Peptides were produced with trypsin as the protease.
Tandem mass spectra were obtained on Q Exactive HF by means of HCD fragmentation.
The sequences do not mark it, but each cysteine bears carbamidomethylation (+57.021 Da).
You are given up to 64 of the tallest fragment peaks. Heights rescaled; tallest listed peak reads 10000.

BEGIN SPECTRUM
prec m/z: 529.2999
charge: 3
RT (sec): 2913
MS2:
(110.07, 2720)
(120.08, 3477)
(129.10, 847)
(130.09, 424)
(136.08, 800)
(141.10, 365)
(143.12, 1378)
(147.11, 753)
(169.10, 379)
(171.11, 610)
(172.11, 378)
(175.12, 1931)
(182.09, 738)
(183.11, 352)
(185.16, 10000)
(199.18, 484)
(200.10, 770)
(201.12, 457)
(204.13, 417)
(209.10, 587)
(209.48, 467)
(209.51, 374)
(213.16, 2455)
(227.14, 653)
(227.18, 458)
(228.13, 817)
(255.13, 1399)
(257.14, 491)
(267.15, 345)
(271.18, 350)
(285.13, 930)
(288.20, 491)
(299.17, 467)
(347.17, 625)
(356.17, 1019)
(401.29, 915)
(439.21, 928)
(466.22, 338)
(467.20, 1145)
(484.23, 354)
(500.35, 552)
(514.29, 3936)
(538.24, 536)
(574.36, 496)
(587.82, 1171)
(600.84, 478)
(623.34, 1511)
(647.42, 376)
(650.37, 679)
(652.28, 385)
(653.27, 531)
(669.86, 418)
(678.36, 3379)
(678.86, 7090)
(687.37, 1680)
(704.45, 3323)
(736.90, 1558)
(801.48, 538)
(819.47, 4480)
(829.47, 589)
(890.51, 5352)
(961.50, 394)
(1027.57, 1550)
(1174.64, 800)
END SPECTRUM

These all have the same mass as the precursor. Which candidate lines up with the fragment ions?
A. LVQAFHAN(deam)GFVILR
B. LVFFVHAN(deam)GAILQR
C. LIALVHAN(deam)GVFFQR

Answer: A
Ion types: b and y; matched: 16 for A, 4 for B and 5 for C.

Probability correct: 99%
What each peak is:
mz,ion
185.16,a2
678.86,y12-17^2+
890.51,y8
819.47,y7
514.29,y9^2+
120.08,F immonium
704.45,y6
110.07,H immonium
213.16,b2
175.12,y1
687.37,y12^2+
736.90,y13^2+
1027.57,y9
623.34,y11^2+
587.82,y10^2+
356.17,int AFH
285.13,int FH
401.29,y3
228.13,int VQ
1174.64,y10
200.10,int QA
347.17,int QAF
209.10,int HA
500.35,y4
257.14,int FH-28
288.20,y2
199.18,int IL-28
299.17,int VQA
227.18,int IL
172.11,int QA-28
647.42,y5
484.23,int QAFH
271.18,y2-17